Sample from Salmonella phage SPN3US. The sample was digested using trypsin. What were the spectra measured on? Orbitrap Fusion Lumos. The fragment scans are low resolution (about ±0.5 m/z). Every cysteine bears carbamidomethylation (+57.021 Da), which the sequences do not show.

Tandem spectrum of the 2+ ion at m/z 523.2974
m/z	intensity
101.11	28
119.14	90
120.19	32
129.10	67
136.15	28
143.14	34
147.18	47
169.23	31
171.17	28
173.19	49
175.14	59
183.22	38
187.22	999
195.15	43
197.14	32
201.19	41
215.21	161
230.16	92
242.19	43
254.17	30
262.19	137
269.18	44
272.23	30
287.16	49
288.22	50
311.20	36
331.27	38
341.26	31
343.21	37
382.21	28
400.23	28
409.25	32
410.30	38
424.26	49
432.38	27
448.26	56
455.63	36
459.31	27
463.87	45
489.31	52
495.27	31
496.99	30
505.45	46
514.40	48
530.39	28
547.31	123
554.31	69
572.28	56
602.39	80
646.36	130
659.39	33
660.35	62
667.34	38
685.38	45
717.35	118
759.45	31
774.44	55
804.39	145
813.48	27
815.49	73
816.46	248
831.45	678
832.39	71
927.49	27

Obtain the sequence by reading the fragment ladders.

The neutral mass of the precursor (m/z 523.2974, 2+) is 1044.580 Da.

For the y series, read from the C-terminus and start from water plus a proton (19.018):
y1 147.18: +128.16 = K/Q
y3 331.27: +184.09 = a gap that may be A + L/I, or P + S (this step gives no order)
y4 432.38: +101.11 = T
y5 489.31: +56.93 = G
y6 602.39: +113.08 = L/I
y7 717.35: +114.96 = D
y8 774.44: +57.09 = G
y9 831.45: +57.01 = G
From the last y ion to the whole peptide (MH+): 214.14 = a gap that may be D + V, or L/I + T (this step gives no order)

b series, reading in from the N-terminus, initial value a proton (1.007):
b2 215.21: +214.20 = a gap that may be D + V, or L/I + T (this step gives no order)
b3 272.23: +57.02 = G

These singly charged ions give only part of the sequence: (214.20 Da)GGDLGT(184.09 Da)(K/Q). I and L are not distinguished.

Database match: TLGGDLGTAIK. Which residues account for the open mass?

TL weighs 214.132, for the gap of 214.20.
AI weighs 184.121, for the gap of 184.09.
Peptide mass: 1044.582 Da (calculated).

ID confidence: 99%
Interpreted peaks: 129.10 y1-H2O, 147.18 y1, 187.22 a2, 197.14 b2-H2O, 215.21 b2, 242.19 y2-H2O, 254.17 b3-H2O, 272.23 b3, 311.20 b4-H2O, 331.27 y3, 432.38 y4, 489.31 y5, 602.39 y6, 717.35 y7, 774.44 y8, 813.48 y9-H2O, 831.45 y9, 832.39 y9 iso1, 927.49 y10-NH3